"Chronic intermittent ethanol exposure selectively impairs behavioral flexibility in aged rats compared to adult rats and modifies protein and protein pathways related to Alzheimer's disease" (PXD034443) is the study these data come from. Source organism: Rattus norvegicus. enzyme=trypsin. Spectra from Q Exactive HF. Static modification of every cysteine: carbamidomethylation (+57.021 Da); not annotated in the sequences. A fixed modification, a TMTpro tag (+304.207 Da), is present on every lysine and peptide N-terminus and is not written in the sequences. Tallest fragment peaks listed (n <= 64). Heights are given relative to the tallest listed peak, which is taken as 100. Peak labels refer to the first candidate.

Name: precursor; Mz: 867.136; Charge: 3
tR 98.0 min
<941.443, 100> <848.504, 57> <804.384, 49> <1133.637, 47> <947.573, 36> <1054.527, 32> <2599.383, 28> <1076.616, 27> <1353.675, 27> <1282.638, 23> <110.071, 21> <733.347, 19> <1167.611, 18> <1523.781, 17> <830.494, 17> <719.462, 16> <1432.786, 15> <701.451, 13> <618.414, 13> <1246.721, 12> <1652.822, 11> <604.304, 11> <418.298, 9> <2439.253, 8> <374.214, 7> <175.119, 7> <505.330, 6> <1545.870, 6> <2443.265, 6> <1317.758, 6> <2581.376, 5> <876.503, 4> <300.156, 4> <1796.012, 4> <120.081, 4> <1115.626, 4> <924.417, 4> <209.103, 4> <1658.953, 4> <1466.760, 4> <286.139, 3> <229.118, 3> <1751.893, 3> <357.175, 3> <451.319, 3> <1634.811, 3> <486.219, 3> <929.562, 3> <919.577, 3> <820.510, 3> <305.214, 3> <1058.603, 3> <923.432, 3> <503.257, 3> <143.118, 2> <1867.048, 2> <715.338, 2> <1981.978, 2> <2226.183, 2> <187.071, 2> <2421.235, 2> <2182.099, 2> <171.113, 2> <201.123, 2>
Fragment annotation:
y1 +R 175.119
y3 +AQ 374.214
y4 +E 503.257
y5 +T 604.304
y6 +E 733.347
y7 +A 804.384
y8 +H 941.443
y9 +I 1054.527
y10 +L 1167.611
y11 +D 1282.638
y12 +A 1353.675
y13 +L 1466.760
y14 +G 1523.781
y15 +E 1652.822
y16 +V 1751.893
y18 +TE 1981.978
y20 +SL 2182.099
b1 +L 418.298
b2 +S 505.330
b3 +L 618.414
b4 +T 719.462
b5 +E 848.504
b6 +V 947.573
b7 +E 1076.616
b8 +G 1133.637
b9 +L 1246.721
b10 +A 1317.758
b11 +D 1432.786
b12 +L 1545.870
b13 +I 1658.953
b14 +H 1796.012
b15 +A 1867.048
b18 +ETE 2226.183
y6-H2O 715.338
y8-H2O 923.432
y8-NH3 924.417
y15-H2O 1634.811
b4-H2O 701.451
b5-H2O 830.494
b6-H2O 929.562
b7-H2O 1058.603
b8-H2O 1115.626
a5 820.510
a6 919.577
precursor 2599.383
int. GL-CO 143.118
int. GL 171.113
int. EG 187.071
int. SL 201.123
int. HA 209.103
int. EV 229.118
int. VEG 286.139
int. EGL 300.156
int. GLAD 357.175
immonium H 110.071
tag ion 305.214
Ranking:
* LSLTEVEGLADLIHAETEAQR: 99%
Chemical formula: C106[13C]7H188N28[15N]2O39; Bond coverage: 19 of 20; Measured neutral mass: 2598.386 Da; Order not fixed by the main ion series: A19-Q20